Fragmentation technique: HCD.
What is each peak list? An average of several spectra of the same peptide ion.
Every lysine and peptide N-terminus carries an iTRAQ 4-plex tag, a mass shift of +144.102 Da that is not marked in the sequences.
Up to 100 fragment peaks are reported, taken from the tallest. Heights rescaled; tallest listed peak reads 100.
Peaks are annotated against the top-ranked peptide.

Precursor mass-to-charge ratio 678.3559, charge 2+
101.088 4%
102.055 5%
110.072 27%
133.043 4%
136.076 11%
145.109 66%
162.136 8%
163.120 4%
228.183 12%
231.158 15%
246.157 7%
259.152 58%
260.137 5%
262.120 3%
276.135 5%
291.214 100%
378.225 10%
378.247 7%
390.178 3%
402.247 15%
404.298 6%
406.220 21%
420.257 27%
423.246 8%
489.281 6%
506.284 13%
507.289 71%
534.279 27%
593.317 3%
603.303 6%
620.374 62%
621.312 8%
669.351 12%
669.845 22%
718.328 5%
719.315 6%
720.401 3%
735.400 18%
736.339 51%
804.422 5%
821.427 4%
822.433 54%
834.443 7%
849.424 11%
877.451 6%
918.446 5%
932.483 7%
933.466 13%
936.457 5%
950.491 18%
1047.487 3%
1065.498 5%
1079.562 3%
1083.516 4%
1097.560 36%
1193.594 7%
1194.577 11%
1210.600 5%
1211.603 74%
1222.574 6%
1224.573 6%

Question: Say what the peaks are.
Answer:
291.214  y1 +K
420.257  y2 +E
507.289  y3 +S
620.374  y4 +I
735.400  y5 +D
822.433  y6 +S
950.491  y7 +Q
1097.560  y8 +F
259.152  b1 +N
406.220  b2 +F
534.279  b3 +Q
621.312  b4 +S
736.339  b5 +D
849.424  b6 +I
936.457  b7 +S
1065.498  b8 +E
402.247  y2-H2O
489.281  y3-H2O
804.422  y6-H2O
932.483  y7-H2O
933.466  y7-NH3
603.303  b4-H2O
718.328  b5-H2O
719.315  b5-NH3
918.446  b7-H2O
1047.487  b8-H2O
231.158  a1
378.225  a2
506.284  a3
593.317  a4
821.427  a6
669.351  precursor-H2O 2+
669.845  precursor-NH3 2+
276.135  int. FQ
102.055  immonium E
145.109  tag ion

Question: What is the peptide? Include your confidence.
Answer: NFQSDISEK
Confidence in the match: almost certain

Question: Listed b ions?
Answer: b1, b2, b3, b4, b5, b6, b7 and b8.

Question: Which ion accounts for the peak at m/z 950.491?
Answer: Ion y7 is the peak at m/z 950.491: the last 7 residues (QSDISEK), charge 1+.

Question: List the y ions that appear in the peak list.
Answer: y1, y2, y3, y4, y5, y6, y7 and y8.